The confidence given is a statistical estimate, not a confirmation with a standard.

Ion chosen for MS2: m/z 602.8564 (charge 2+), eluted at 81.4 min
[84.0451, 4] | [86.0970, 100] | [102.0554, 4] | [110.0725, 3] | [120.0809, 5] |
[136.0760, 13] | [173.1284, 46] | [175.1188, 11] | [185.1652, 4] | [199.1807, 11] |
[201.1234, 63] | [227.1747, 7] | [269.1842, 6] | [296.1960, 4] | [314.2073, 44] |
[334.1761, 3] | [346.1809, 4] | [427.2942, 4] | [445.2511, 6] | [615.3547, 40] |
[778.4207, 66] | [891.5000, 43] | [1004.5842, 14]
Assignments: {"y1": 175.1188, "y3": 346.1809, "y4": 445.2511, "y6": 615.3547, "y7": 778.4207, "y8": 891.5000, "y9": 1004.5842, "b2": 201.1234, "b3": 314.2073, "b4": 427.2942, "b3-H2O": 296.1960, "a2": 173.1284, "internal LI-CO": 199.1807, "internal LI": 227.1747, "internal LYG": 334.1761, "L/I immonium": 86.0970, "Y immonium": 136.0760}
Call: SLILYGLVNGR 70% / SLLLYGLVNGR 30%
The I/L forms fit the peaks equally well.
Neutral mass: 1203.698 Da

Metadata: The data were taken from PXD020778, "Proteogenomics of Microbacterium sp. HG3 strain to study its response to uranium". The sample comes from Microbacterium sp. Sample details: strain: HG3. Proteolysis: trypsin. Instrument for these spectra: Q Exactive HF.